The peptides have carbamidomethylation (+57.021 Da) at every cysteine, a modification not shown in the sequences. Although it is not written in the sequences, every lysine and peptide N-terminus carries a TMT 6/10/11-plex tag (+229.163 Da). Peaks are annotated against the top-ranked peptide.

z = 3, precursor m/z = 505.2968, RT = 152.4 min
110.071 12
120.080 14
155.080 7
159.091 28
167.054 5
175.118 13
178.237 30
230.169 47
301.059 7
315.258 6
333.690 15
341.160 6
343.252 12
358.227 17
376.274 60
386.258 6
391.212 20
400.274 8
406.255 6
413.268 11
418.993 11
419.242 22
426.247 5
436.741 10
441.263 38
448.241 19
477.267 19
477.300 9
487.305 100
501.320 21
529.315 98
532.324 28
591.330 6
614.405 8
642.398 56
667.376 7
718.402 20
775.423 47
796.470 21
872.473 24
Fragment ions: 175.118 y1 +R; 419.242 y3 +LM; 532.324 y4 +I; 718.402 y5 +W; 775.423 y6 +G; 872.473 y7 +P; 436.741 y7 2+; 391.212 y10 3+ +GEL; 343.252 b1 +L; 400.274 b2 +G; 529.315 b3 +E; 642.398 b4 +L; 796.470 b6 +PG; 315.258 a1; 501.320 a3; 614.405 a4; 155.080 internal PG; 341.160 internal PGW; 159.091 imm W; 230.169 whole tag
Ranked matches: {"LGELPGWILMR": "99%"}
Share of listed intensity explained: 56% | From protein: ATP synthase F(0) complex subunit f, mitochondrial (ATP5MF, A0ABI7WET9) | Protein positions: 65-75 | Precursor neutral mass: 1512.869 Da

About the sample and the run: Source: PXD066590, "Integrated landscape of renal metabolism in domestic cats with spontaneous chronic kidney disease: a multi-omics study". The sample is from Felis catus. Conditions of this sample: material: kidney medulla. The proteins had been digested by trypsin. Spectra from Orbitrap Fusion Lumos.